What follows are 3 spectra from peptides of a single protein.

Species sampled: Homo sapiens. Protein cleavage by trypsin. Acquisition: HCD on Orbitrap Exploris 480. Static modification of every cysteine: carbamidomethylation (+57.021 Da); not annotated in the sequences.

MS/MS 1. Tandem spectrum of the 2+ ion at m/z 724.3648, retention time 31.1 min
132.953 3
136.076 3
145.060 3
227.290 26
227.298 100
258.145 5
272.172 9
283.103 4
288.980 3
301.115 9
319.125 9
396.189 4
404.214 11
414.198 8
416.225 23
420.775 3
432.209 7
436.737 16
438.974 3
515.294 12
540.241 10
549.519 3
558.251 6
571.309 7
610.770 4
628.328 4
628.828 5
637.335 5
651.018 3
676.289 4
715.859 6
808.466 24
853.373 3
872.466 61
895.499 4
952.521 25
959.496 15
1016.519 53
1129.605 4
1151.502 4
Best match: SSSGLGSPM(+15.99)IVGSPR - 0.85; alternatively SSSGLGSP(+15.99)MIVGSPR - 0.10
Labelled peaks for the first candidate: 145.060: SG internal; 258.145: SGL internal; 272.172: y2; 301.115: b4-H2O; 319.125: b4; 404.214: a5; 414.198: b5-H2O; 416.225: y4; 432.209: b5; 436.737: y8++; 515.294: y5; 558.251: b7-H2O; 628.328: y13-H2O++; 628.828: y13-H2O++ 13C; 637.335: y13++; 808.466: y8-CH4SO; 872.466: y8; 895.499: y9-CH4SO; 952.521: y10-CH4SO; 959.496: y9; 1016.519: y10; 1129.605: y11

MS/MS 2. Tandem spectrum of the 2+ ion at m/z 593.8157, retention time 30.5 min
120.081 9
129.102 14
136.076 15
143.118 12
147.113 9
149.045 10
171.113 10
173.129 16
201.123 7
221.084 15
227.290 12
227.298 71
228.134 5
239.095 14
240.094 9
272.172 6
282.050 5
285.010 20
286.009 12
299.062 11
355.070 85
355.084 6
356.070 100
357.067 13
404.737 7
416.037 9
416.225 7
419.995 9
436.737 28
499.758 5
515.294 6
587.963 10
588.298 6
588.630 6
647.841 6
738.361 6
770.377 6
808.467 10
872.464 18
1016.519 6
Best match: GLGSPM(+15.99)IVGSPR - 0.90; alternatively GLGSP(+15.99)MIVGSPR - 0.10
Labelled peaks for the first candidate: 143.118: a2; 171.113: b2; 228.134: b3; 272.172: y2; 404.737: y8-CH4SO++; 416.225: y4; 436.737: y8++; 499.758: y10-H2O++; 515.294: y5; 808.467: y8-CH4SO; 872.464: y8; 1016.519: y10

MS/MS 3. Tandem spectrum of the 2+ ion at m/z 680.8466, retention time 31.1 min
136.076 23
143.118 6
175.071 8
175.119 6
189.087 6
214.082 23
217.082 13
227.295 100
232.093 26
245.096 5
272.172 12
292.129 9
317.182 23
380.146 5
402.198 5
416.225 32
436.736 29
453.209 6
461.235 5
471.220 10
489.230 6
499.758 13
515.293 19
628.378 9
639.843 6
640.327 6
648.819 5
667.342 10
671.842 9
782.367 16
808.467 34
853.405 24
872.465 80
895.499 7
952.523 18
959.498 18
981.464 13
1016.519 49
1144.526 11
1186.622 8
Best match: SSGLGSPM(+15.99)IVGSPR - 0.85; alternatively SSGLGSP(+15.99)MIVGSPR - 0.15
Labelled peaks for the first candidate: 175.071: b2; 175.119: y1; 214.082: b3-H2O; 232.093: b3; 245.096: PM(+15.99) internal; 272.172: y2; 402.198: b5; 416.225: y4; 436.736: y8++; 461.235: a6; 471.220: b6-H2O; 489.230: b6; 499.758: y10-H2O++; 515.293: y5; 628.378: y6; 671.842: parent-H2O++; 808.467: y8-CH4SO; 872.465: y8; 895.499: y9-CH4SO; 952.523: y10-CH4SO; 959.498: y9; 1016.519: y10; 1186.622: y12

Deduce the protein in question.
Myeloid-associated differentiation marker (MYADM, Q96S97).

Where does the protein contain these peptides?
SSSGLGSPMIVGSPR (16-30), SSGLGSPMIVGSPR (17-30), GLGSPMIVGSPR (19-30).

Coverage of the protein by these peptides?
15 of 322 amino acid residues (5%).